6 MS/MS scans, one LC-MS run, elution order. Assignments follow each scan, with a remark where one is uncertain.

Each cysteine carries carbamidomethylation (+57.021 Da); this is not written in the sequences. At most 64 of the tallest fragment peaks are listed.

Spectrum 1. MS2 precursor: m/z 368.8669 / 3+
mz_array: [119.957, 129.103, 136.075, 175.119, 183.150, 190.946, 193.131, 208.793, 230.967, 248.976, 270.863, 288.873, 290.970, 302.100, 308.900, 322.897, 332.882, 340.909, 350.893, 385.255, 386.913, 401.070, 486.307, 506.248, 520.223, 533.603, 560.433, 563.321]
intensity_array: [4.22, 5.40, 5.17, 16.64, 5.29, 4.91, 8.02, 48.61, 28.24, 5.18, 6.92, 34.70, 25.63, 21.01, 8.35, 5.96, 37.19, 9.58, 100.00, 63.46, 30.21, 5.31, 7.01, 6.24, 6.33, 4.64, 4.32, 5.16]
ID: unknown

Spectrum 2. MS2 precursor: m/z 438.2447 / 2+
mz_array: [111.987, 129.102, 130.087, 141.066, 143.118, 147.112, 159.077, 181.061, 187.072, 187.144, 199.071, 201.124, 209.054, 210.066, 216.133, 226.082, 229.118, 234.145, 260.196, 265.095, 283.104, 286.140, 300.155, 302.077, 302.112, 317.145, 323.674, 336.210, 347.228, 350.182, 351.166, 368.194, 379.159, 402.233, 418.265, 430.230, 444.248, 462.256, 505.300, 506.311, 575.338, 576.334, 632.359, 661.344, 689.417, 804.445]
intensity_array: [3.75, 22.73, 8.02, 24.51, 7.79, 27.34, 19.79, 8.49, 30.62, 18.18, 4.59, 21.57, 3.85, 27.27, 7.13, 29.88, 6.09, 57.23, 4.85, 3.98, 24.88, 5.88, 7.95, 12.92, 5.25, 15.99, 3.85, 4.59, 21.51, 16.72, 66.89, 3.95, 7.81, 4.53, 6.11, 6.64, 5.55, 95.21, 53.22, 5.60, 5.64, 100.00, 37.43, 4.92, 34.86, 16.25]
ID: EGIDKVSK - tentative
Peak identities: 129.102: y1-H2O, 130.087: y1-NH3, 147.112: y1, 159.077: a2, 187.072: b2, 216.133: y2-H2O, 234.145: y2, 286.140: int GID, 300.155: b3, 336.210: y6-H2O++, 430.230: int DKVS, 576.334: y5, 689.417: y6

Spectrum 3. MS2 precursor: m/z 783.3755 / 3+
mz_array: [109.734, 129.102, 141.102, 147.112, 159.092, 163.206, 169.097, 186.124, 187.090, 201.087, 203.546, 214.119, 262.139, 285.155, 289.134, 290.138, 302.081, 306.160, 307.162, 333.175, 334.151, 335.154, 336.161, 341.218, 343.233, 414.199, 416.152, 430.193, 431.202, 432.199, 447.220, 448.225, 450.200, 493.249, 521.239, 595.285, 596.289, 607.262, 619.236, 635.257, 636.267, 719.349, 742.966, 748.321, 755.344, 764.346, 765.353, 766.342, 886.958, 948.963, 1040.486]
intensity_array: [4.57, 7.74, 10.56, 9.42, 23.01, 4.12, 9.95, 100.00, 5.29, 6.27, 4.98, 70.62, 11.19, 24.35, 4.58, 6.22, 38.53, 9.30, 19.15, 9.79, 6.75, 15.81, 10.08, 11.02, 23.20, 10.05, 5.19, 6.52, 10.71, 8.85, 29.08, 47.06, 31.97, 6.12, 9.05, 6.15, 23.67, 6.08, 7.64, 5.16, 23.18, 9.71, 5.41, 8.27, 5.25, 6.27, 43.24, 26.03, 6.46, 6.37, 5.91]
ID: no reliable match

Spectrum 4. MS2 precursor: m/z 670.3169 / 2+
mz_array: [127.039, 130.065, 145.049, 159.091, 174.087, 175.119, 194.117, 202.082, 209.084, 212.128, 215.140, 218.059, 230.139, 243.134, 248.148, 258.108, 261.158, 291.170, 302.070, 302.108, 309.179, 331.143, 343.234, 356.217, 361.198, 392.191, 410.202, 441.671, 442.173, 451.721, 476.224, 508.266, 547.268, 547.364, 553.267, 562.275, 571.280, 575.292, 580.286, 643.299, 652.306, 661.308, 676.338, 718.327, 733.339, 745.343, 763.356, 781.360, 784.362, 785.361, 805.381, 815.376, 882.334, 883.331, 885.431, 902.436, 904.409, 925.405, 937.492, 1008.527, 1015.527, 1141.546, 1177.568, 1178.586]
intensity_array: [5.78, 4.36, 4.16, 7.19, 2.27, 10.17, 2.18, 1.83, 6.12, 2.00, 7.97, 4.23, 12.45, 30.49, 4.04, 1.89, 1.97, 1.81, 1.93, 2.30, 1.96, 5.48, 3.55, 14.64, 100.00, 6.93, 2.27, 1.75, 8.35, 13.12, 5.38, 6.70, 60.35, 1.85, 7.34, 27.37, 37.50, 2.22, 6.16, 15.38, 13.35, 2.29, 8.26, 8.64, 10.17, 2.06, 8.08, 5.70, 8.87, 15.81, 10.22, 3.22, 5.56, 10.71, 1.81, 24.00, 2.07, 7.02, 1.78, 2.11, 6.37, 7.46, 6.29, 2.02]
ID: none found

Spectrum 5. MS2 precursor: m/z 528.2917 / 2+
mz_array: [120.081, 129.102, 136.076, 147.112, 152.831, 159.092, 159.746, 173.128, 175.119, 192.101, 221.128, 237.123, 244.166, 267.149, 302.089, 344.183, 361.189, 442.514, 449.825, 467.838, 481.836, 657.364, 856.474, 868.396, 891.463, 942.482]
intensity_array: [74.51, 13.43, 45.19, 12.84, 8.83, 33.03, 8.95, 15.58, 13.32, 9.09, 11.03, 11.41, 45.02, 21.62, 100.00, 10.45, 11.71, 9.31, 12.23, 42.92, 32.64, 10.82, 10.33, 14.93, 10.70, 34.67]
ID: none found

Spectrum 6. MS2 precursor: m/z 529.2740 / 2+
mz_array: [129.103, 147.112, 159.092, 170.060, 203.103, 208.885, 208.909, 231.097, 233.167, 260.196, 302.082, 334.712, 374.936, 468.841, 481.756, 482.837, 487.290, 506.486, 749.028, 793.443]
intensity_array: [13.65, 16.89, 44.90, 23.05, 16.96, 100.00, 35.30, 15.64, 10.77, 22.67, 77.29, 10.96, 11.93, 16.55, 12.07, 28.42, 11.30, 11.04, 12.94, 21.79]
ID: none found

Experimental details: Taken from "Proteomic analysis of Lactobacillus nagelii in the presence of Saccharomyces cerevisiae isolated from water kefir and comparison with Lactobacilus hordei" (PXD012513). Cultures TCA-precipitated, acetone washed, urea lysis with glass-bead disruption, DTT reduction, chloroacetamide alkylation, trypsin digestion, C18 desalting; nanoLC C18 120 min gradient on Q Exactive HF, data-dependent HCD, label-free. Sample conditions: organism: Liquorilactobacillus hordei; strain: TMW 1.1822; material: whole culture cells; treatment: none (single culture); time: 10 hour; medium: water kefir medium. The digesting enzyme was trypsin. Setup: Q Exactive HF, HCD.